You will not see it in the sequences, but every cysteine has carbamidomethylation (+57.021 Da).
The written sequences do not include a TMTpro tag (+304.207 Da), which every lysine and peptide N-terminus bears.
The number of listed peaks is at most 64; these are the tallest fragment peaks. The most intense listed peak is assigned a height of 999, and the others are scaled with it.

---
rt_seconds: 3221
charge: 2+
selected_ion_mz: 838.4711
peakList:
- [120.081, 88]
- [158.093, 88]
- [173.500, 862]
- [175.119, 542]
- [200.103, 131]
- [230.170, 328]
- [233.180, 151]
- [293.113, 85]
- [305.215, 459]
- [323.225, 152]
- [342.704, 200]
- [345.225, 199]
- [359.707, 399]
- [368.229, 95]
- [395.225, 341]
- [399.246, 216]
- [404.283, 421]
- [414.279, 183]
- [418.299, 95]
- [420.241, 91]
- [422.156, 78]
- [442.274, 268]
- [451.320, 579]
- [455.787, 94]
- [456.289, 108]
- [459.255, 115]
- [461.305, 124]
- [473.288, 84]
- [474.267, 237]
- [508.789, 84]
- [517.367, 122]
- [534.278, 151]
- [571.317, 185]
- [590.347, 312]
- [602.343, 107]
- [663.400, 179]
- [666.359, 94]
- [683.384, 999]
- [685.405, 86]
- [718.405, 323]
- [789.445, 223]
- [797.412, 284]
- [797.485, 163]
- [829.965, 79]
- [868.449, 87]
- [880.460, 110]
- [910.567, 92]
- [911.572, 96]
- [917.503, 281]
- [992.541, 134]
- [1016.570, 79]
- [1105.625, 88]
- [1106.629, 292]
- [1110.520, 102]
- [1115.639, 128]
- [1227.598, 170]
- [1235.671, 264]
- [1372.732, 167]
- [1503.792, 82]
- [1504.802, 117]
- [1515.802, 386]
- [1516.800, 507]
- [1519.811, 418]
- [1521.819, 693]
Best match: HELLIYEEVAR, 0.99
Chemical formula: C70[13C]7H123N17[15N]2O22
Theoretical neutral mass: 1674.9266 Da
Bonds covered: 8 of 10
Protein match: MAGUK p55 subfamily member 2 (Mpp2, D3ZAA9)
Organism: Rattus norvegicus
Residues whose order the peaks leave open: Y6-E7, V9-A10
Assigned peaks:
175.119,y1
345.225,y3
474.267,y4
992.541,y8
1105.625,y9
442.274,b1
571.317,b2
797.485,b4
910.567,b5
455.787,b5 2+
666.359,b8 2+
158.093,y1-NH3
414.279,a1
829.965,p-NH3 2+
305.215,cleaved tag
456.289,b5 2+ M+1
911.572,b5 M+1

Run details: The sample was sourced from Rattus norvegicus. Experimental condition: material: whole brain. Cleavage enzyme: trypsin. Mass spectrometer: Orbitrap Fusion. Fragmentation method: HCD.